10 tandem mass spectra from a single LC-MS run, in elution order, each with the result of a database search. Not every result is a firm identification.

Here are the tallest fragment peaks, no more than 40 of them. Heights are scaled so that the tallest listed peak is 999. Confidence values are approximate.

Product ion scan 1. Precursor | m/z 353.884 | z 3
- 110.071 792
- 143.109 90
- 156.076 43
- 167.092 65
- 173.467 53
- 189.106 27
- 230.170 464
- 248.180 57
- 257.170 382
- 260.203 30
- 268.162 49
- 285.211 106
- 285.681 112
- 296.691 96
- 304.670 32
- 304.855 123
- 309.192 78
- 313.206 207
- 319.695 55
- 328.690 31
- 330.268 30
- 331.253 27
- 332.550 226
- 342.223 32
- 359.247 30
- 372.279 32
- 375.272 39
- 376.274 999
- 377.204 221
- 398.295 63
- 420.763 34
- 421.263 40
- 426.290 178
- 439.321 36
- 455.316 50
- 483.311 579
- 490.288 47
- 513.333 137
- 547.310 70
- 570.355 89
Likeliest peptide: unknown

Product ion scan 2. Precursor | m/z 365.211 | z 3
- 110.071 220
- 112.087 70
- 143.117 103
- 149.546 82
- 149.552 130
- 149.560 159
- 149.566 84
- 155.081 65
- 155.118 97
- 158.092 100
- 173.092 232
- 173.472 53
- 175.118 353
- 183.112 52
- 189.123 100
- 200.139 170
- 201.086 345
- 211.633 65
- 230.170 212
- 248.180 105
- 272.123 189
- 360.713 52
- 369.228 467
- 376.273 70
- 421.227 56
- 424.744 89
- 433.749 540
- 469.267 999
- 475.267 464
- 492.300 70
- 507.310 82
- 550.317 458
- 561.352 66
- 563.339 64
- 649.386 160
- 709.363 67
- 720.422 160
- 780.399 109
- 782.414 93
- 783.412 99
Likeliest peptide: none found

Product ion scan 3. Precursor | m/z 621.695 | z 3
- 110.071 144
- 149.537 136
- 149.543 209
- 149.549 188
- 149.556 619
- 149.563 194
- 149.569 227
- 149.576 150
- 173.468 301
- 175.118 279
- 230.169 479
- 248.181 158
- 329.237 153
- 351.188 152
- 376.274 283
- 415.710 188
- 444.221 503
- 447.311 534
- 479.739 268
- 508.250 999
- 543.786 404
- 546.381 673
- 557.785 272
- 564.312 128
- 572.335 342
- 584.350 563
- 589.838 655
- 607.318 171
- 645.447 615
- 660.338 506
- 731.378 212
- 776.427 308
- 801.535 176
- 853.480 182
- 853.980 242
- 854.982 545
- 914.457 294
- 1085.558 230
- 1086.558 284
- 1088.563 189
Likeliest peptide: not identified

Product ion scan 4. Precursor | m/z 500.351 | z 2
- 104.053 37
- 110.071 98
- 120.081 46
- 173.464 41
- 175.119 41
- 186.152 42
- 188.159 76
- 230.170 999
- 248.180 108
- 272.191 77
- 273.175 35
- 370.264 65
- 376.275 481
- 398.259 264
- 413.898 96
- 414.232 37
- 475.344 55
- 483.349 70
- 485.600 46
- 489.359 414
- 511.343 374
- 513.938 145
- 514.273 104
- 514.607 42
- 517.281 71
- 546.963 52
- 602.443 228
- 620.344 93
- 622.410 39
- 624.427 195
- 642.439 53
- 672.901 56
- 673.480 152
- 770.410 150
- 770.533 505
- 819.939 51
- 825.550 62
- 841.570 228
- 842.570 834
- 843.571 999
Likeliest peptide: not identified

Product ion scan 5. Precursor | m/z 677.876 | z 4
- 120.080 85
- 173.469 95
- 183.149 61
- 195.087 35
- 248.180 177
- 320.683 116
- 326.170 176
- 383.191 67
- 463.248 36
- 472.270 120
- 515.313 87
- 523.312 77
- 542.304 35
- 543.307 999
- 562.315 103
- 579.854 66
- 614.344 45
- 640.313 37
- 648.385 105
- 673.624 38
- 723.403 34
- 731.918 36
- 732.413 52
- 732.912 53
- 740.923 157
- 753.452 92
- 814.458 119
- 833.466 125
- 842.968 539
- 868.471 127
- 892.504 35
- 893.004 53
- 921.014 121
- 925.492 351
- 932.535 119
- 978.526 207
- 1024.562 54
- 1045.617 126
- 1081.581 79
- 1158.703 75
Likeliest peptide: no reliable match

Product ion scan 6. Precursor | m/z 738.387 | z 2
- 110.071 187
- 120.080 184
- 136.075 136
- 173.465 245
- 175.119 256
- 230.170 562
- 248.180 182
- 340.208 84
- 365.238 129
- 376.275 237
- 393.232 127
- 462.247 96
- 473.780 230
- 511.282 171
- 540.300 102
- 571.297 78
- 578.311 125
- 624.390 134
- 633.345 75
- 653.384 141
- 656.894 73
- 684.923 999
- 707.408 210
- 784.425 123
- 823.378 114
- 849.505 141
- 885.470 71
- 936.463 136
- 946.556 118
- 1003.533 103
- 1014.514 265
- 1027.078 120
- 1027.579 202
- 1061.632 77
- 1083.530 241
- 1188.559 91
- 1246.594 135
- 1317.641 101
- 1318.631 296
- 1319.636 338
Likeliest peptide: unidentified

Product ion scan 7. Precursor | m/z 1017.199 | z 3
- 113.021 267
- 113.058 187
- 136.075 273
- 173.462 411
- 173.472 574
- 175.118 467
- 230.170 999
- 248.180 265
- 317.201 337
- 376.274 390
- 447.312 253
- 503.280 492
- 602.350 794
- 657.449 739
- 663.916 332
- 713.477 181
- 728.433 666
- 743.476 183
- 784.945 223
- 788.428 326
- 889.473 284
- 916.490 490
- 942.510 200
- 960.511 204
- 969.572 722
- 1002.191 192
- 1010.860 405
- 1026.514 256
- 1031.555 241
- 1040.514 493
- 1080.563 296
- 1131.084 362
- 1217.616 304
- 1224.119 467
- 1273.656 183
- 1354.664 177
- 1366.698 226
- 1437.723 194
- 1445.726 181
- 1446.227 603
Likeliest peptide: no reliable match

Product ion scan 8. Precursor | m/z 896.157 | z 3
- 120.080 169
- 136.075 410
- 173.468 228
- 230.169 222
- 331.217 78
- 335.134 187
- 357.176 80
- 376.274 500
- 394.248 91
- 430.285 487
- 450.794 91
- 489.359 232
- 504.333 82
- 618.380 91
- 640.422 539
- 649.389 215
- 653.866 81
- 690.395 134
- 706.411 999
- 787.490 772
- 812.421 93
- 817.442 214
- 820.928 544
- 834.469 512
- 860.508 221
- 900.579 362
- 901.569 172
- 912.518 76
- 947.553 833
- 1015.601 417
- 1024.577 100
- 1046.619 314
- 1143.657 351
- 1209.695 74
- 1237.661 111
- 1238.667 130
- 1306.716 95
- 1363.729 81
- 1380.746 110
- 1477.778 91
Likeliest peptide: no confident match

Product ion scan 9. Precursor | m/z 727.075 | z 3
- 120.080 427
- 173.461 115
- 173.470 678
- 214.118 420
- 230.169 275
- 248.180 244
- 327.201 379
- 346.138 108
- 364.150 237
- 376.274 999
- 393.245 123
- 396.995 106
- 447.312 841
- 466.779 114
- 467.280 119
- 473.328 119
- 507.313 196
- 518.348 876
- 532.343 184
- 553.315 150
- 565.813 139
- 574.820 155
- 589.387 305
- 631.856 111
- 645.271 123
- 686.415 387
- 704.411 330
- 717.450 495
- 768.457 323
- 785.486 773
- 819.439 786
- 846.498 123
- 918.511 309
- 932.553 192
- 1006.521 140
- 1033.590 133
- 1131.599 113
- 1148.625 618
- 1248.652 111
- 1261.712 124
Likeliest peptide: unassigned

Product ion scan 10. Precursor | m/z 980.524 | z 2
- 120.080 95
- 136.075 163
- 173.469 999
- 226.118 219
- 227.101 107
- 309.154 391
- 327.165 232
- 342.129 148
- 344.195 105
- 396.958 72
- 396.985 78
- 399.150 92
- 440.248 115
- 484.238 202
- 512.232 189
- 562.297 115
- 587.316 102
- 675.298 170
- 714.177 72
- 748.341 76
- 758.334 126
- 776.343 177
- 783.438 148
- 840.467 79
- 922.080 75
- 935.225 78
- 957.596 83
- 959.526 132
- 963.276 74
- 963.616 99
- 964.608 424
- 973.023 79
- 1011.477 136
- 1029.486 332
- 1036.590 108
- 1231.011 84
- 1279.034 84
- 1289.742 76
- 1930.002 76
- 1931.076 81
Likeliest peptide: unidentified

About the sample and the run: The sample comes from Thermochaetoides thermophila. Experimental condition: strain: CGMCC 3.17990; material: mycelium; medium: CCM medium; time: 3 days growth; temperature: 30, 50 and 55 °C mixed in one TMT set; fraction: 5. Protease for the digest: trypsin. Tandem mass spectra were obtained on Q Exactive Plus by means of HCD fragmentation.